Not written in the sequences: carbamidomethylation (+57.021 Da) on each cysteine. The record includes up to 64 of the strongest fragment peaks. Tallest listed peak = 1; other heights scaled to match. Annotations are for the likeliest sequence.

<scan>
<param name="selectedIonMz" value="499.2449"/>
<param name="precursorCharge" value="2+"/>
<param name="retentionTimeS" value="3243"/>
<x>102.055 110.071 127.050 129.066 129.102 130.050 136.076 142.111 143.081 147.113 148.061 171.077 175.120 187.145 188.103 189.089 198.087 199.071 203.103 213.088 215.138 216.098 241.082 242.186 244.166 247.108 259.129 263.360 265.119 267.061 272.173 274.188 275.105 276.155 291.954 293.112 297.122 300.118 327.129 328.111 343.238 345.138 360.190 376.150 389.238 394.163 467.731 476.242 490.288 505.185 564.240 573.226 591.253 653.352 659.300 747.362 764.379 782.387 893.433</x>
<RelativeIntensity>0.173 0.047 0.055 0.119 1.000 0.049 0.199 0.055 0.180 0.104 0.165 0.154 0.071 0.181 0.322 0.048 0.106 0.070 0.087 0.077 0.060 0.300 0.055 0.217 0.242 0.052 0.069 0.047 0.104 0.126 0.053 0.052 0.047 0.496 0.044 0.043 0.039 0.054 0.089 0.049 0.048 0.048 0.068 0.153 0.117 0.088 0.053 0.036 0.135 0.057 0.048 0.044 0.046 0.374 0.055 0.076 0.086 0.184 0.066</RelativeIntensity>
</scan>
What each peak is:
102.055,imm. E
130.050,y1-H2O+
136.076,imm. Y
148.061,y1+
188.103,a2+
198.087,b2-H2O+
199.071,b2-NH3+
216.098,b2+
259.129,y2-NH3+
276.155,y2+
327.129,b3-H2O+
328.111,b3-NH3+
345.138,b3+
376.150,internal TEY-H2O
389.238,y3+
394.163,internal TEY
490.288,y4+
591.253,b5-H2O+
653.352,y5+
764.379,y6-H2O+
782.387,y6+
Putative peptide: NTEYTLKE
Confidence: very high
Other possibilities: n/a
Molecular formula: C43H68N10O17; Theoretical neutral mass: 996.4764 Da; Mass error: -1.1 ppm; Bond coverage: 6 of 7; Precursor neutral mass: 996.475 Da; Stretches of unproven order: N1-T2

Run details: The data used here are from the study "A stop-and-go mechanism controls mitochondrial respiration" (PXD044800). The sample is from Saccharomyces cerevisiae. Recorded for this sample: material: mitochondria. Protein cleavage by trypsin. Analysis was carried out on Orbitrap Exploris 480.